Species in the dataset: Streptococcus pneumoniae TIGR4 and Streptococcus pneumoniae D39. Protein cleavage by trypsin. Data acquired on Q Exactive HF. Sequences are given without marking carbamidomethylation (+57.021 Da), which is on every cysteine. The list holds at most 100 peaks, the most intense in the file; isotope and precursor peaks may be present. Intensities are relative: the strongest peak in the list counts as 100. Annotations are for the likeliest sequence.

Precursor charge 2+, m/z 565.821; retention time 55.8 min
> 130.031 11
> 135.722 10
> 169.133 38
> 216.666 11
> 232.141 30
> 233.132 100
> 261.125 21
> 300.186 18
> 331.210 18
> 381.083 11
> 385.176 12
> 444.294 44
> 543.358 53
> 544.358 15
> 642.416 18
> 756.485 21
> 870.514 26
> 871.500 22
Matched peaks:
ion	m/z
y2 +GR	232.141
y3 +V	331.210
y4 +L	444.294
y5 +V	543.358
y7 +NV	756.485
y8 +N	870.514
b2 +M[Oxidation]I	261.125
a2	233.132
y5 13C	544.358
Possible peptides: {"M[Oxidation]INNVVLVGR": "confident, 99%"}
Modified residues: oxidation on M1; Molecular formula: C48H87N15O14S; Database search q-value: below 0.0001; Source protein: Single-stranded DNA-binding protein (ssb, P66854); Protein positions: 1-10; Protein's organism: Streptococcus pneumoniae; Measured neutral mass: 1129.627 Da; Order taken from the database: M1-I2, N4-V5, G9-R10